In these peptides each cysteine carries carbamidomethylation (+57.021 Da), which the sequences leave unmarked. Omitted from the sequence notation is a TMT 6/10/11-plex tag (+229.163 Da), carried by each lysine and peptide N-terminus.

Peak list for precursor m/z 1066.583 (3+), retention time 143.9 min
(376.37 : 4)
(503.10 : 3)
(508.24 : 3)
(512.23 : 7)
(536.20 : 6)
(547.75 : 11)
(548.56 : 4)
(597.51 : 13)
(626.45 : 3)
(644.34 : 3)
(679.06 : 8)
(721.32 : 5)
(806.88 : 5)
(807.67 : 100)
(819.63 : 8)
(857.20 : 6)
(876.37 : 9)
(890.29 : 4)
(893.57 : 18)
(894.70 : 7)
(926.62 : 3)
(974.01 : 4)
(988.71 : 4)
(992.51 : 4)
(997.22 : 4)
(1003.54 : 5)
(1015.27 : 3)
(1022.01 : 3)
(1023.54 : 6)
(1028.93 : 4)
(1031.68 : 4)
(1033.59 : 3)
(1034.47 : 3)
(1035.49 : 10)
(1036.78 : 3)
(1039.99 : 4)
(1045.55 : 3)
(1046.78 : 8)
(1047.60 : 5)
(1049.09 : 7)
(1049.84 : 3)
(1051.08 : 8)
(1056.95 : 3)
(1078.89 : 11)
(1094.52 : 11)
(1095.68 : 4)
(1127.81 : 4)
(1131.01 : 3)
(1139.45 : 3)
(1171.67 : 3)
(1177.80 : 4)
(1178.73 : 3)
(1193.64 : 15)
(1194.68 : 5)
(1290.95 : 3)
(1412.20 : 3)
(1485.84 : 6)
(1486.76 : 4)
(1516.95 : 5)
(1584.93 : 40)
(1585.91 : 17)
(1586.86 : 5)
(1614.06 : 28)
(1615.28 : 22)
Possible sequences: {"DMETIGFAVYEVPPELVGQPAVHLK": "near certain, 99%"}
PTMs: only the fixed ones
Molecular formula: C142[13C]8H235N31[15N]2O41S
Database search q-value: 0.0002
From protein: Calpain-1 catalytic subunit (CAPN1, P07384)
Protein positions: 437-461
Protein's organism: Homo sapiens
Measured neutral mass: 3196.727 Da
Annotated peaks: 376.37: y1; 547.75: b8^2+; 597.51: b9^2+; 626.45: y3; 807.67: y13^2+; 819.63: b5; 857.20: y14^2+; 876.37: b6; 893.57: y6; 894.70: y6 iso1; 1023.54: b7; 1078.89: y8; 1094.52: b8; 1095.68: b8 iso1; 1177.80: y9; 1178.73: y9 iso1; 1193.64: b9; 1194.68: b9 iso1; 1290.95: y10; 1485.84: b11; 1486.76: b11 iso1; 1516.95: y12; 1584.93: b12; 1585.91: b12 iso1; 1614.06: y13

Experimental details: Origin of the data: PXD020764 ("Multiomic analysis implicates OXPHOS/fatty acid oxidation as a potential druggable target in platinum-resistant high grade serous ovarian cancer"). The sample was sourced from Homo sapiens. Enzymatic digestion was performed using trypsin. Fragmentation: CID; instrument: Orbitrap Fusion. Fragment masses are of low resolution, good to about 0.5 m/z.